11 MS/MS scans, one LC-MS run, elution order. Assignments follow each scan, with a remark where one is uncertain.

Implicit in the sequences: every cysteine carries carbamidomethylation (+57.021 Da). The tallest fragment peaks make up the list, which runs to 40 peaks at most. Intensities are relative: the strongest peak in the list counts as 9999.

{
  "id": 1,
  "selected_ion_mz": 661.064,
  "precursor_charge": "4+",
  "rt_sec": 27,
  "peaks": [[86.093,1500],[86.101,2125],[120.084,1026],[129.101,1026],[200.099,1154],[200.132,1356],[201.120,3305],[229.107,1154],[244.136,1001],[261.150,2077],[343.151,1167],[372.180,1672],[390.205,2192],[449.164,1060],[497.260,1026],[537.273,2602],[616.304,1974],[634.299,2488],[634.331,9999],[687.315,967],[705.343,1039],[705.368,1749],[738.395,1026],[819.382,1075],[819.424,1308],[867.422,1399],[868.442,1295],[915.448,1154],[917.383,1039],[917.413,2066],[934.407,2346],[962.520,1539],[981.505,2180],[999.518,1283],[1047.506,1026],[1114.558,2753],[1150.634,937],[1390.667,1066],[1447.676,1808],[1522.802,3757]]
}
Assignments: 390.205 y4, 537.273 y5, 634.331 y6, 705.368 y7, 819.424 y8, 1047.506 y10, 999.518 b9, 1114.558 b10, 1390.667 b12, 1447.676 b13, 244.136 y3-NH3, 616.304 y6-H2O, 917.413 y9-NH3, 868.442 b8-H2O, 981.505 b9-H2O, 687.315 b12-NH3^2, 120.084 Imm-F
Best candidate: AQNDDKLTIDFEGFIDNAPFEGGK
Certainty: 90%

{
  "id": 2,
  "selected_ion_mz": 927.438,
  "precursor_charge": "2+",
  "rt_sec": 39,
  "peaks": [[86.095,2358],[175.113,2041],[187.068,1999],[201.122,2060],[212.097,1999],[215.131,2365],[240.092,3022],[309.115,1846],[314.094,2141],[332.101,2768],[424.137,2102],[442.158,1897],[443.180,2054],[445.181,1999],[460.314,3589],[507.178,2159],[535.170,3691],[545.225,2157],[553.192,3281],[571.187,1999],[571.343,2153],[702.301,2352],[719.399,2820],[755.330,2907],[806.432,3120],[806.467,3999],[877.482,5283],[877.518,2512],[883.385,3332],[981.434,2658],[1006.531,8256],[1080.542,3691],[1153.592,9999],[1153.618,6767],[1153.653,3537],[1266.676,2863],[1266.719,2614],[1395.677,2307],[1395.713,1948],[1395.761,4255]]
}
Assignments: 460.314 y4, 719.399 y6, 806.432 y7, 877.482 y8, 1006.531 y9, 1153.592 y10, 1266.676 y11, 1395.713 y12, 187.068 b2, 571.343 y5-NH3, 442.158 b5-NH3, 86.095 Imm-L/I
Best candidate: EGANSEIFEASMQSLLK
Certainty: 90%

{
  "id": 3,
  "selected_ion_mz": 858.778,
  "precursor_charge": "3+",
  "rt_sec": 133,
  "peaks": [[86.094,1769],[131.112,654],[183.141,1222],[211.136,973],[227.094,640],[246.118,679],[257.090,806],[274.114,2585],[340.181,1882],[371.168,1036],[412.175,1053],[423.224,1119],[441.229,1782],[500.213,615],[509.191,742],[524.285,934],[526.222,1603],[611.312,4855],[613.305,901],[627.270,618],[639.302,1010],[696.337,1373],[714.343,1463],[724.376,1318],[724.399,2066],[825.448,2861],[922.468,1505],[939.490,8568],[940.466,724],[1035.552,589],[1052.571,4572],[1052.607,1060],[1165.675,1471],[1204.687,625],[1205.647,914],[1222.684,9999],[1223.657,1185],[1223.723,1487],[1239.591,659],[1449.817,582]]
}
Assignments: 524.285 y4, 611.312 y5, 724.399 y6, 825.448 y7, 939.490 y8, 1052.571 y9, 1165.675 y10, 1222.684 y11, 1449.817 y13, 371.168 b3, 613.305 b5, 714.343 b6, 1239.591 b11, 922.468 y8-NH3, 1035.552 y9-NH3, 1204.687 y11-H2O, 1205.647 y11-NH3, 696.337 b6-H2O, 526.222 int(PEGQN), 86.094 Imm-L/I
Best candidate: ICPIETPEGQNIGLINTLSTFTR
Certainty: 50%
Lower-ranked matches: ICPIETPEGQNIGLLNTLSTFTR - 50%
The I/L forms fit the peaks equally well.

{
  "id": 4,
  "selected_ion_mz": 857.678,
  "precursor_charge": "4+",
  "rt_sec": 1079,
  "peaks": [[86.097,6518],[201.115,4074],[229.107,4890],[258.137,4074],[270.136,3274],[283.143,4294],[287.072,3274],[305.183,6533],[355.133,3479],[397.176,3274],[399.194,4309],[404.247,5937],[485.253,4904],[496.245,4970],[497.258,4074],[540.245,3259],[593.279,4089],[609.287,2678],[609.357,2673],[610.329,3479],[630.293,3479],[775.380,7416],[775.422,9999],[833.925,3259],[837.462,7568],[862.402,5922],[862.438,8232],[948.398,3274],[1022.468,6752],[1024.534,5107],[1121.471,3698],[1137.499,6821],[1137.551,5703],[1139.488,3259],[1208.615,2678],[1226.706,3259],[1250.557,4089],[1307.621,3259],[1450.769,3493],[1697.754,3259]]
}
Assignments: 305.183 y3, 404.247 y4, 775.380 y8, 862.438 y9, 1022.468 y10, 1137.499 y11, 1250.557 y12, 1307.621 y13, 837.462 b8, 775.422 b14^2, 283.143 int(PNA), 86.097 Imm-L/I
Best candidate: IDLPNANVLEVKQDIEDTIGIDCSGANEVSAK
Certainty: 90%

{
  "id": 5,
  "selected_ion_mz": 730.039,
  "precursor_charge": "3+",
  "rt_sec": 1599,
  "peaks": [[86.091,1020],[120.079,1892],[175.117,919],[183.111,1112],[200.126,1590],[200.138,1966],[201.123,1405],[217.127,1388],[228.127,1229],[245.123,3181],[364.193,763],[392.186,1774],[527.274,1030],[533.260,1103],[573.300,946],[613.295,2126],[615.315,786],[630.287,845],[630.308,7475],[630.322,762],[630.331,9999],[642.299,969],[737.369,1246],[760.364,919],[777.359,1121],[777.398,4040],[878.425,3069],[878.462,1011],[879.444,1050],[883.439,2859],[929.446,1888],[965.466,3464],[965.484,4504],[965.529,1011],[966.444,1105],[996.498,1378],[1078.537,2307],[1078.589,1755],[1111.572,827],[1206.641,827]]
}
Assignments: 175.117 y1, 533.260 y4, 630.308 y5, 878.425 y7, 965.466 y8, 1078.537 y9, 200.138 a2, 120.079 Imm-F
Best candidate: NLPFFYSLQLSTFPTQER
Certainty: 90%

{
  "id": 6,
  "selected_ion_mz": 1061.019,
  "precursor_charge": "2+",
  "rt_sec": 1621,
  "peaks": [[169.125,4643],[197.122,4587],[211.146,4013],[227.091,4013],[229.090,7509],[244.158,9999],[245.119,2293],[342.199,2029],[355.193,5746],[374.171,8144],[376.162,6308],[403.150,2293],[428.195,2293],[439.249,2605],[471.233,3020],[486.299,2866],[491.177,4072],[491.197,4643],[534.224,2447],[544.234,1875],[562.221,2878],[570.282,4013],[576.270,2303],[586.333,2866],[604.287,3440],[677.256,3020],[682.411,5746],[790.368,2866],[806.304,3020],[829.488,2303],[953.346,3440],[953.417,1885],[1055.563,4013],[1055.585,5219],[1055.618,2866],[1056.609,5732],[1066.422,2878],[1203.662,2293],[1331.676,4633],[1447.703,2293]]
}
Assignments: 486.299 y4, 682.411 y6, 829.488 y7, 1055.585 y9, 1331.676 y11, 211.146 b2, 604.287 b5, 355.193 y3-H2O, 491.197 int(PMFD)
Best candidate: LPMFDADEFPEFPVIEPK
Certainty: 85%
Lower-ranked matches: LPMFDADEFPEFPIIDPK - 5%
The fragments do not clearly separate these candidates.

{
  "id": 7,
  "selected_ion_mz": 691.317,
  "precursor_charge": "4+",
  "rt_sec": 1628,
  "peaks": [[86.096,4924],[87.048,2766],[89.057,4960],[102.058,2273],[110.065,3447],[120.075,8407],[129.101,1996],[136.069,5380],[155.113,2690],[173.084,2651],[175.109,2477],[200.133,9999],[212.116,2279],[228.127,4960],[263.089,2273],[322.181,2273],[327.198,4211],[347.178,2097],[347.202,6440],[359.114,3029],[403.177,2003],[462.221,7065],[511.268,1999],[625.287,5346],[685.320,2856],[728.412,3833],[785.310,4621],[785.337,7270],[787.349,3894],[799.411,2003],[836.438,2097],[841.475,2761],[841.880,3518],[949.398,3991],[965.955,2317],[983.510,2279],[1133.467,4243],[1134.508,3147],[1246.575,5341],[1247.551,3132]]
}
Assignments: 841.880 y14^2, 965.955 y16^2, 327.198 b3, 685.320 b7, 129.101 y1-H2O, 86.096 Imm-L/I
Best candidate: NLVGGEDFFTDLVHLNAYCYDATK
Certainty: 60%
Lower-ranked matches: none of these - 40%

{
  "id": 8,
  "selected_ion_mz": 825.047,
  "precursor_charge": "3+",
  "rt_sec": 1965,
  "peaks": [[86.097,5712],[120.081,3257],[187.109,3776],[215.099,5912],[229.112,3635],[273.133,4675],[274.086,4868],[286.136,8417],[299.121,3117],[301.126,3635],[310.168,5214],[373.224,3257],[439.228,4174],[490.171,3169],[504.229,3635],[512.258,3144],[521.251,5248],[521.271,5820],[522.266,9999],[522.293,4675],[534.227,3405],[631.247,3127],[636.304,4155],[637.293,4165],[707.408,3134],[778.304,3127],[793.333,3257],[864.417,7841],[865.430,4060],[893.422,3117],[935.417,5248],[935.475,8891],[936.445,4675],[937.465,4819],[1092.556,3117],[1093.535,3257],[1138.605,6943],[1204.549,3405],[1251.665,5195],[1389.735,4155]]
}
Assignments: 521.271 y4, 636.304 y5, 864.417 y7, 778.304 b7-NH3, 86.097 Imm-L/I, 120.081 Imm-F
Best candidate: FTLGDM[Oxidation]NMLDVEGVADIDPNYK
Certainty: 50%
Lower-ranked matches: FTLGDMNM[Oxidation]LDVEGVADIDPNYK - 10%; none of these - 40%
The doubt is over which residue is modified.

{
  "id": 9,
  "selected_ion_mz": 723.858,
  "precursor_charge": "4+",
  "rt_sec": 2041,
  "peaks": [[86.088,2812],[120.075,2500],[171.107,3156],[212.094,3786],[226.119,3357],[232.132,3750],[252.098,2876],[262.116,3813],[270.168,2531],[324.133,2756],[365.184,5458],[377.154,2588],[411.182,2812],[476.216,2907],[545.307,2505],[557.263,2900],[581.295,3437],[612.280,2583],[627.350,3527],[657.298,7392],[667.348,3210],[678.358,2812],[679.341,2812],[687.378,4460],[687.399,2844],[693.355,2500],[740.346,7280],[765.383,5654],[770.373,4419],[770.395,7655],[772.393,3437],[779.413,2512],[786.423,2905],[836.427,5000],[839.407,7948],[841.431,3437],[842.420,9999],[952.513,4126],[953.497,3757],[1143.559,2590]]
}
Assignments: 678.358 y6, 765.383 y7, 836.427 y8, 839.407 b7
Best candidate: HNIPYDVLPGANALTTAFCASGFLEGR via the M+1 peak
Certainty: 60%
Lower-ranked matches: none of these - 40%

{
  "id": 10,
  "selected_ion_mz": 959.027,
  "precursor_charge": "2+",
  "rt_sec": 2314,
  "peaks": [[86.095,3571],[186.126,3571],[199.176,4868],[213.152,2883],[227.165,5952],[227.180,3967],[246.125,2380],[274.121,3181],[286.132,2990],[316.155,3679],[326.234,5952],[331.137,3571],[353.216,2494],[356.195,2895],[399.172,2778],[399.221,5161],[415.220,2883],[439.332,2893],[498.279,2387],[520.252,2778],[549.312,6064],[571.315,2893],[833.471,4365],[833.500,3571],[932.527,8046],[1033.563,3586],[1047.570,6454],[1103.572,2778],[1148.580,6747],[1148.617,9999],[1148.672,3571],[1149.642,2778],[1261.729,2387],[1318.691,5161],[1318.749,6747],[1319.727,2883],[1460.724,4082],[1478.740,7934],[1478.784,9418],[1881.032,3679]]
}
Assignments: 549.312 y5, 833.471 y8, 932.527 y9, 1047.570 y10, 1148.617 y11, 1318.691 y13, 1478.740 y14, 227.180 b2, 439.332 b4, 1460.724 y14-H2O, 316.155 int(TDV), 86.095 Imm-L/I
Best candidate: LLVLCGITDVGNIGGIFR
Certainty: 90%

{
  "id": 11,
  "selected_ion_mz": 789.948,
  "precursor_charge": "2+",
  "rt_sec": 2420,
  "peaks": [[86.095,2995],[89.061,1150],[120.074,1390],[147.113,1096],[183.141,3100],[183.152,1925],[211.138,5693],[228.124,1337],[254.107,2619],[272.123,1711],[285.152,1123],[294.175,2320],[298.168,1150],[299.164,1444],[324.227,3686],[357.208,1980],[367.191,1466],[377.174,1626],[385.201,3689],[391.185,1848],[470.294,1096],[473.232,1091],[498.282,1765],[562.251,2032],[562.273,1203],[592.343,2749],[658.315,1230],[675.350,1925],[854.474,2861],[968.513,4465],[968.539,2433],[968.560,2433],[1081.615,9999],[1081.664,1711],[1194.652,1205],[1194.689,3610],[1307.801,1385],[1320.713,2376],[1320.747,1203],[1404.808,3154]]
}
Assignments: 147.113 y1, 592.343 y5, 854.474 y7, 968.513 y8, 1081.615 y9, 1194.689 y10, 1404.808 y12, 272.123 b3, 385.201 b4, 498.282 b5, 367.191 b4-H2O, 470.294 a5, 285.152 int(VNA), 324.227 int(PLI), 86.095 Imm-L/I
Best candidate: SSPLIINYVNAIFK
Certainty: 99%

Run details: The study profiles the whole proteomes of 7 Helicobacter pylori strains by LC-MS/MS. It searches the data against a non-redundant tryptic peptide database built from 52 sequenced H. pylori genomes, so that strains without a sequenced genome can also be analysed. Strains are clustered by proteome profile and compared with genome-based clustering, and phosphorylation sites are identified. The protease here was trypsin.